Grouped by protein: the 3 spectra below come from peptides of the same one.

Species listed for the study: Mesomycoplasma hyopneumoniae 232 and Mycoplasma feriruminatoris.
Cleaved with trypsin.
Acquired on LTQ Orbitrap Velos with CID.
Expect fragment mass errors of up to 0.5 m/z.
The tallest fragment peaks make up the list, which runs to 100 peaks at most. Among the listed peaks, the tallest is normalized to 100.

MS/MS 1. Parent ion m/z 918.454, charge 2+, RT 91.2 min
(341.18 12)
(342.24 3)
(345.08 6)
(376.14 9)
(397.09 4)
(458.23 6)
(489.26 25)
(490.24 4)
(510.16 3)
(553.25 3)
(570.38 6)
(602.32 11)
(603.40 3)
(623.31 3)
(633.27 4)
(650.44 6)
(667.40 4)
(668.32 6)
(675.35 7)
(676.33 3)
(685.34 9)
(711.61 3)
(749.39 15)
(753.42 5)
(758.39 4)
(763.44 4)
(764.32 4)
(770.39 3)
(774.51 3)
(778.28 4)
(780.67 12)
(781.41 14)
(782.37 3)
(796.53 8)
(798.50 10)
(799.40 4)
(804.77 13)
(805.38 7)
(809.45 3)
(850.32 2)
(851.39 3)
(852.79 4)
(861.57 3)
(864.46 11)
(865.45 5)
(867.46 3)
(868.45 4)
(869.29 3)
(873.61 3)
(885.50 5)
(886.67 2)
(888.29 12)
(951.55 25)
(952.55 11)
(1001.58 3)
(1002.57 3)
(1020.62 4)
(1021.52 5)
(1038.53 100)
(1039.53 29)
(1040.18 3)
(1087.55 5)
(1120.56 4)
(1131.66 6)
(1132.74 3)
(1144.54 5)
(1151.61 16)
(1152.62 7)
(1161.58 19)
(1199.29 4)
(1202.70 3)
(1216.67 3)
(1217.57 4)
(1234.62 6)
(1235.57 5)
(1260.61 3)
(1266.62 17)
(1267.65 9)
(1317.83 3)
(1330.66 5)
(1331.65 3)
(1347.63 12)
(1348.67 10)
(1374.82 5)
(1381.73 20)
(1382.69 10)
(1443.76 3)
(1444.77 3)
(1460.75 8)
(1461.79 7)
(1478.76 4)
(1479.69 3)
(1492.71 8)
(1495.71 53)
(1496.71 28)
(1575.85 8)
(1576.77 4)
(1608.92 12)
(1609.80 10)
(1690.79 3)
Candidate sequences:
* NLINDDISSDFILDNK | 99%
Assignments: 341.18 [b3]; 376.14 [y3]; 489.26 [y4]; 490.24 [y4 iso1]; 553.25 [b5-NH3]; 570.38 [b5]; 602.32 [y5]; 603.40 [y5 iso1]; 667.40 [b6-H2O]; 668.32 [b6-NH3]; 685.34 [b6]; 749.39 [y6]; 770.39 [a7]; 781.41 [b7-NH3]; 782.37 [b7-NH3 iso1]; 798.50 [b7]; 799.40 [b7 iso1]; 804.77 [y14²⁺]; 864.46 [y7]; 865.45 [y7 iso1]; 867.46 [b8-H2O]; 868.45 [b8-NH3]; 869.29 [b8-NH3 iso1]; 885.50 [b8]; 886.67 [b8 iso1]; 951.55 [y8]; 952.55 [y8 iso1]; 1021.52 [y9-NH3]; 1038.53 [y9]; 1039.53 [y9 iso1]; 1087.55 [b10]; 1151.61 [y10]; 1152.62 [y10 iso1]; 1217.57 [b11-NH3]; 1234.62 [b11]; 1235.57 [b11 iso1]; 1266.62 [y11]; 1267.65 [y11 iso1]; 1330.66 [b12-NH3]; 1331.65 [b12-NH3 iso1]; 1347.63 [b12]; 1348.67 [b12 iso1]; 1381.73 [y12]; 1382.69 [y12 iso1]; 1443.76 [b13-NH3]; 1444.77 [b13-NH3 iso1]; 1460.75 [b13]; 1461.79 [b13 iso1]; 1478.76 [y13-NH3]; 1479.69 [y13-NH3 iso1]; 1495.71 [y13]; 1496.71 [y13 iso1]; 1575.85 [b14]; 1576.77 [b14 iso1]; 1608.92 [y14]; 1609.80 [y14 iso1]

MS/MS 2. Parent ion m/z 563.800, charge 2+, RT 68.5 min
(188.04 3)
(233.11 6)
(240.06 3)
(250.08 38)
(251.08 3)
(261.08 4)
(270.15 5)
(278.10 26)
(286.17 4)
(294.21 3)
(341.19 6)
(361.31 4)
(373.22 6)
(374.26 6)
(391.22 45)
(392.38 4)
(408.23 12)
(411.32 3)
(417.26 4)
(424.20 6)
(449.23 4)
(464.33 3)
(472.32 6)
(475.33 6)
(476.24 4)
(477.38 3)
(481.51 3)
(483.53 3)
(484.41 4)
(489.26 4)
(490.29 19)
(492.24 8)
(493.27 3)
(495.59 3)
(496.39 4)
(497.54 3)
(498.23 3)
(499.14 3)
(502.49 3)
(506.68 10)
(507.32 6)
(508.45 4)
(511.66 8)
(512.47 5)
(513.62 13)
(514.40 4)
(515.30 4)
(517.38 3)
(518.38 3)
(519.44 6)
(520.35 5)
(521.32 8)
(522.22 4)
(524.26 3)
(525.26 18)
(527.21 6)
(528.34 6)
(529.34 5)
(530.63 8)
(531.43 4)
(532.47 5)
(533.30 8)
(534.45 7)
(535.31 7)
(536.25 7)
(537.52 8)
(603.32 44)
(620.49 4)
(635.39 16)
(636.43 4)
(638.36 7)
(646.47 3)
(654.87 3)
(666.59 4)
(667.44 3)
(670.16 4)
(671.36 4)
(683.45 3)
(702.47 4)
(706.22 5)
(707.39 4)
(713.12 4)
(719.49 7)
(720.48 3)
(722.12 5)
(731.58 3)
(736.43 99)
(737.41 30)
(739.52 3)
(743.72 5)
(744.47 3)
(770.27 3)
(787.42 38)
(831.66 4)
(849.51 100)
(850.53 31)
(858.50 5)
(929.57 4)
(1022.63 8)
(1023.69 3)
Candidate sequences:
* NYITNINFK | 99%
Assignments: 250.08 [a2]; 261.08 [b2-NH3]; 278.10 [b2]; 294.21 [y2]; 373.22 [b3-H2O]; 391.22 [b3]; 392.38 [b3 iso1]; 408.23 [y3]; 475.33 [b4-NH3]; 492.24 [b4]; 493.27 [b4 iso1]; 506.68 [y8²⁺]; 521.32 [y4]; 522.22 [y4 iso1]; 635.39 [y5]; 636.43 [y5 iso1]; 702.47 [b6-NH3]; 736.43 [y6]; 737.41 [y6 iso1]; 849.51 [y7]; 850.53 [y7 iso1]

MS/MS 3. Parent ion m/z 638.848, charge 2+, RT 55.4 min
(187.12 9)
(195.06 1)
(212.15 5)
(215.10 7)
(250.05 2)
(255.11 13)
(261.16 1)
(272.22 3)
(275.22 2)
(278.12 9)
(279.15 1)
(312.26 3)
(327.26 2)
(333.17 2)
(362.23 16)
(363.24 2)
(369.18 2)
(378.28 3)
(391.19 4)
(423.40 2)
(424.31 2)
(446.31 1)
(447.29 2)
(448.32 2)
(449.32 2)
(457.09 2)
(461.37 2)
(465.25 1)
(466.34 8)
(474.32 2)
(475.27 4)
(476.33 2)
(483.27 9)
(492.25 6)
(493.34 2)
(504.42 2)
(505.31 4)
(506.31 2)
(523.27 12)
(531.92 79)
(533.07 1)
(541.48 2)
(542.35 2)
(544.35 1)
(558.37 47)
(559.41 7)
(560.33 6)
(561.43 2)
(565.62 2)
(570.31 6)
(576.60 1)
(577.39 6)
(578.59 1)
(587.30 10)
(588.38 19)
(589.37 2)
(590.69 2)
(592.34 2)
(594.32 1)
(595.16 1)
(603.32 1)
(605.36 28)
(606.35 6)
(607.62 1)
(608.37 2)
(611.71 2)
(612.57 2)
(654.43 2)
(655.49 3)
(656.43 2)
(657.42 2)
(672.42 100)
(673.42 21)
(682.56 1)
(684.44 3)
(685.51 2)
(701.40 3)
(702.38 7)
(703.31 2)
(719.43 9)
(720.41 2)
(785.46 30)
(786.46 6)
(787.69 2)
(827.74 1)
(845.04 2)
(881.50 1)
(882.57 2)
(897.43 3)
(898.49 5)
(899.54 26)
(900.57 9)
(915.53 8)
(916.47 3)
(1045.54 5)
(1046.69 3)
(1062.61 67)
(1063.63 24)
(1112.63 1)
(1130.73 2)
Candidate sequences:
* TIYNINPVSQK | 99%
Assignments: 187.12 [a2]; 215.10 [b2]; 362.23 [y3]; 363.24 [y3 iso1]; 378.28 [b3]; 474.32 [b4-H2O]; 475.27 [b4-NH3]; 492.25 [b4]; 493.34 [b4 iso1]; 523.27 [y9-H2O²⁺ or y9-NH3²⁺]; 531.92 [y9²⁺]; 558.37 [y5]; 559.41 [y5 iso1]; 577.39 [a5]; 587.30 [b5-H2O]; 588.38 [b5-NH3 or y10²⁺]; 605.36 [b5]; 606.35 [b5 iso1]; 654.43 [y6-H2O]; 672.42 [y6]; 673.42 [y6 iso1]; 701.40 [b6-H2O]; 702.38 [b6-NH3]; 703.31 [b6-NH3 iso1]; 719.43 [b6]; 720.41 [b6 iso1]; 785.46 [y7]; 786.46 [y7 iso1]; 897.43 [b8-H2O]; 898.49 [b8-NH3]; 899.54 [y8]; 900.57 [y8 iso1]; 915.53 [b8]; 916.47 [b8 iso1]; 1045.54 [y9-NH3]; 1046.69 [y9-NH3 iso1]; 1062.61 [y9]; 1063.63 [y9 iso1]

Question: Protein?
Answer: Uncharacterized protein (mhp108, Q601U3, Mesomycoplasma hyopneumoniae).

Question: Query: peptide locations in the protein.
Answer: NYITNINFK (362-370), NLINDDISSDFILDNK (551-566), TIYNINPVSQK (926-936).

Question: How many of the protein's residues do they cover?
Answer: 4% of the sequence (36 out of 1010 residues).